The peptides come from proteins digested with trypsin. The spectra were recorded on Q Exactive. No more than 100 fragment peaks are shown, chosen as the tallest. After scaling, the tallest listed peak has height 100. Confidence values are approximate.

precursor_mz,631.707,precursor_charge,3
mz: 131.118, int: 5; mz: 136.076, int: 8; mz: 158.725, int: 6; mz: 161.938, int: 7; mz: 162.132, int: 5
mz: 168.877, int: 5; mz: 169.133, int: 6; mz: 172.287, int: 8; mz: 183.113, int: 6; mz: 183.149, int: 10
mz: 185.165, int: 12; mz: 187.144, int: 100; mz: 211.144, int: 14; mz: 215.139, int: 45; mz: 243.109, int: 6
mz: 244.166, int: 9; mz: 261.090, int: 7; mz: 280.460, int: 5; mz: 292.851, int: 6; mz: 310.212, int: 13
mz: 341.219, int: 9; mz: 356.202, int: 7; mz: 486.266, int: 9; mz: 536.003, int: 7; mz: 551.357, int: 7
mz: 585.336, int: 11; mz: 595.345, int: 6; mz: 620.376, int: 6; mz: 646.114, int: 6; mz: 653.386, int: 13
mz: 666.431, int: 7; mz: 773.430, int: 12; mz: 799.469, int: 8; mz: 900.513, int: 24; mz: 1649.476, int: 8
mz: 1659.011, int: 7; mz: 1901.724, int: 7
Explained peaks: y2 +PK (244.166), y4 +NQ (486.266), y5 +V (585.336), y7 +TL (799.469), y8 +T (900.513), b2 +TL (215.139), b6 (653.386), a2 (187.144), internal PL-CO (183.149), internal PL (211.144), internal NQ (243.109), internal PLV (310.212), internal VLQ (341.219), internal PLVLQ (551.357)
Sequences that fit:
- TLEPLVLQVTTLVNQPK (fairly confident)
Calculated monoisotopic mass: 1892.0983 Da; Share of listed intensity explained: 64%; Bond coverage: 7 of 16; Precursor neutral mass: 1892.099 Da